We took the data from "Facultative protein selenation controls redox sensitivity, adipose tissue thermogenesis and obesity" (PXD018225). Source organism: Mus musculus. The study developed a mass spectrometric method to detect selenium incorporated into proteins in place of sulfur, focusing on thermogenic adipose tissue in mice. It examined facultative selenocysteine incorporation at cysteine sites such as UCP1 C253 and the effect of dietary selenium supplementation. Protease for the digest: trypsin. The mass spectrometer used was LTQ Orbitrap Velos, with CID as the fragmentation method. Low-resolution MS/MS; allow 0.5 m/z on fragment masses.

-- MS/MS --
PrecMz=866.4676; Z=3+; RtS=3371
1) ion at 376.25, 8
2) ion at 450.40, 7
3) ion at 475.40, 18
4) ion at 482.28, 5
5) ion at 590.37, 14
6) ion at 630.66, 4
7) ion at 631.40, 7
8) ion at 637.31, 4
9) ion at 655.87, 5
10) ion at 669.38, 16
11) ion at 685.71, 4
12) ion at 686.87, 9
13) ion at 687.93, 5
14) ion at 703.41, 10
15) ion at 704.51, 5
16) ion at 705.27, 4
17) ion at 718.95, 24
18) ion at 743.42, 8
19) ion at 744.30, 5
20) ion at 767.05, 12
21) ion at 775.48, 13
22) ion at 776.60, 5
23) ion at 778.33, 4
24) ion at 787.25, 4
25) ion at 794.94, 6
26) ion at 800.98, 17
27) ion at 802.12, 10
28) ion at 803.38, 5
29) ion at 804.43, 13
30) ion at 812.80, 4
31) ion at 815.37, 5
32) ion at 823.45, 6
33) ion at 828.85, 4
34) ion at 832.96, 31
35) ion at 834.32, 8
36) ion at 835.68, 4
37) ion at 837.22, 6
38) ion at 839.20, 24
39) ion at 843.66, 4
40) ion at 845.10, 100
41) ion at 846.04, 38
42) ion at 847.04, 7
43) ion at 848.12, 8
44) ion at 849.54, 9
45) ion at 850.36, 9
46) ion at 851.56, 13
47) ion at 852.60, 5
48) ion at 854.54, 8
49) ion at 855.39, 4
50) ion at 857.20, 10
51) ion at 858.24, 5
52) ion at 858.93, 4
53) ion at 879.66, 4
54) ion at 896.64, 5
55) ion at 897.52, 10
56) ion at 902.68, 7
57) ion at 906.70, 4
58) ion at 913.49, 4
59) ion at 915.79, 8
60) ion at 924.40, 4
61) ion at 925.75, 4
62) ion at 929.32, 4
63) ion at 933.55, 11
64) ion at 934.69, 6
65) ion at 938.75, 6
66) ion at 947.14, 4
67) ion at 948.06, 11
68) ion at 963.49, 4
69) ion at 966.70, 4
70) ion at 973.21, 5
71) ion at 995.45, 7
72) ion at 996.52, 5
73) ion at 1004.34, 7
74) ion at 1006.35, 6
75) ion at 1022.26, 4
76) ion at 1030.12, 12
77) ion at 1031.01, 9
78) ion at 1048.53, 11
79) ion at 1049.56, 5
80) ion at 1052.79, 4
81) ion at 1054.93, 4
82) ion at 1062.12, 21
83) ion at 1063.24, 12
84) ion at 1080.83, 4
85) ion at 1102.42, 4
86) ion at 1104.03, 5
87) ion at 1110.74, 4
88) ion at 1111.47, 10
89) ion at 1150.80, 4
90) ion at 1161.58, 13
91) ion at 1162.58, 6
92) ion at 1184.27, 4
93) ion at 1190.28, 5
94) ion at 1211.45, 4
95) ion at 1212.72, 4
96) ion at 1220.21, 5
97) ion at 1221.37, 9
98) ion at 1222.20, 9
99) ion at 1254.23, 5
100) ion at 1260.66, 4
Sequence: [TMT6plex]-NK[TMT6plex]M[Oxidation]DENMVIDETLDVK[TMT6plex] (fairly confident, 95%)
Modified residues: a TMT 6/10/11-plex tag on the N-terminus, a TMT 6/10/11-plex tag on K2, oxidation on M3 and a TMT 6/10/11-plex tag on K16 | Intensity explained: 30% | Cleavages seen: 10 of 15
Annotation:
376.25  y1
475.40  y2
590.37  y3
669.38  b7++
703.41  y4
704.51  y4 13C
718.95  b8++
775.48  b9++
804.43  y5
832.96  b10++
897.52  b11++
933.55  y6
934.69  y6 13C
948.06  b12++
963.49  b4
1048.53  y7
1049.56  y7 13C
1062.12  b14++
1111.47  b15++
1161.58  y8
1162.58  y8 13C
1260.66  y9